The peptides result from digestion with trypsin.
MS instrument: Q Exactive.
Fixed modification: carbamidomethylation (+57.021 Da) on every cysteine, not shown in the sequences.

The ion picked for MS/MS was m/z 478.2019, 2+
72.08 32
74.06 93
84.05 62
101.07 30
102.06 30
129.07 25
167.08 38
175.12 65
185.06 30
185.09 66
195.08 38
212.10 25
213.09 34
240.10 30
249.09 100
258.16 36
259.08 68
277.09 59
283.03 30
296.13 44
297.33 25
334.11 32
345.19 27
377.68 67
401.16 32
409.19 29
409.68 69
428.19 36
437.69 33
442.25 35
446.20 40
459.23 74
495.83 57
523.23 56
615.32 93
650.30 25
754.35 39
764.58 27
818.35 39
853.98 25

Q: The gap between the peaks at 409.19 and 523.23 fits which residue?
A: The spacing of 114.04 matches asparagine (N), whose residue mass is 114.04.

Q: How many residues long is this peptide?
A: Residue count: 8.

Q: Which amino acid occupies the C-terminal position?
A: Arginine, R.

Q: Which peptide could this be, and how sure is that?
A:
- M(ox)EGVNSM(ox)R: 0.99

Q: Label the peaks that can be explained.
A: {"72.08": "V immonium", "84.05": "E-H2O immonium", "102.06": "E immonium", "175.12": "y1", "213.09": "b2-CH4SO", "249.09": "a2", "258.16": "y2-CH4SO", "259.08": "b2-H2O", "277.09": "b2", "334.11": "b3", "345.19": "y3-CH4SO", "409.19": "y3", "446.20": "parent-CH4SO 2+", "459.23": "y4-CH4SO", "523.23": "y4", "615.32": "y6-CH4SO"}

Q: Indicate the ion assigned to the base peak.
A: The peak at m/z 249.09 belongs to a2, i.e. the first 2 residues (ME), charge 1+, minus CO.

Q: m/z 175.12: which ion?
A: m/z: 175.12 | Ion: y1 | Description: the last residue (R), charge 1+

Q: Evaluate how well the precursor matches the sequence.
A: theoretical_mz=478.2022; error=-0.7 ppm.

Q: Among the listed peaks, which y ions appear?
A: y1, y3 and y4.